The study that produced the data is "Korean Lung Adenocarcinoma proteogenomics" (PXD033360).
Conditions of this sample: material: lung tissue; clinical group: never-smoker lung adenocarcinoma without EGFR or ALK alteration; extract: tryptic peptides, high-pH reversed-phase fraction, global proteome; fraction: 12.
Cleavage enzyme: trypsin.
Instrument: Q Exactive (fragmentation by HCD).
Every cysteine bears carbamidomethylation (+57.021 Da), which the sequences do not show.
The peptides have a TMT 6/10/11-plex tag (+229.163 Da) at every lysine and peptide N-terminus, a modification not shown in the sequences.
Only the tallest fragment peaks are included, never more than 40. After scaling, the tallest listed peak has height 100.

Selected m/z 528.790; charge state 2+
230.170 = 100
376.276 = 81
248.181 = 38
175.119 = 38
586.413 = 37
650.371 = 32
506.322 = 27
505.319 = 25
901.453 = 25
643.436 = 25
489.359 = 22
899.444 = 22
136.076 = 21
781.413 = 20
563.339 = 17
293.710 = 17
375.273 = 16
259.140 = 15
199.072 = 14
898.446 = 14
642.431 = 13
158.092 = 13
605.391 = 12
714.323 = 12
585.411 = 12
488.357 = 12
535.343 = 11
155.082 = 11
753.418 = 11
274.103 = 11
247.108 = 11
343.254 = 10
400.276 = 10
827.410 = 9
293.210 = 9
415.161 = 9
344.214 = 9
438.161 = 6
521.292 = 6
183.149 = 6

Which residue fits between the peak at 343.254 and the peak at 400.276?
Gap: 57.022 | Match: glycine (G) | Residue mass: 57.021

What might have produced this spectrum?
1. LGYSMTR (98%)

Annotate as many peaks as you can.
175.119 [y1+]; 714.323 [y6+]; 343.254 [b1+]; 400.276 [b2+]; 563.339 [b3+]; 650.371 [b4+]; 781.413 [b5+]; 158.092 [y1-NH3+]; 259.140 [y2-NH3+]; 535.343 [a3+]; 753.418 [a5+]; 136.076 [imm. Y]; 230.170 [cleaved tag]

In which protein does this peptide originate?
Tumor protein p63-regulated gene 1-like protein (TPRG1L, Q5T0D9), residues 261 to 267.

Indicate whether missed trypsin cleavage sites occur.
It has none.